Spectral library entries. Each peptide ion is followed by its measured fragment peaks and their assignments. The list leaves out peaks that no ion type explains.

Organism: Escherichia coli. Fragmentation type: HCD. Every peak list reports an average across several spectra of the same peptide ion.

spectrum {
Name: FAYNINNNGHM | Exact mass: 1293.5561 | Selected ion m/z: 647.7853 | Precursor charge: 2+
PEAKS
110.0716 = 41% = imm H
120.0810 = 100% = imm F
136.0757 = 99% = imm Y
191.1179 = 39% = a2
195.0879 = 16% = GH internal
207.1127 = 12% = AY-CO internal
219.1128 = 29% = b2
235.1071 = 7% = AY internal
278.1135 = 21% = YN internal
287.1173 = 18% = y2
344.1381 = 11% = y3
349.1505 = 4% = AYN internal
458.1825 = 7% = y4
496.2174 = 6% = b4
572.2244 = 9% = y5
669.2409 = 11% = y6-NH3
686.2669 = 24% = y6
782.3291 = 4% = y7-NH3
799.3513 = 12% = y7
896.3680 = 6% = y8-NH3
913.3917 = 11% = y8
1076.4584 = 5% = y9
}
Estimated probability: 99%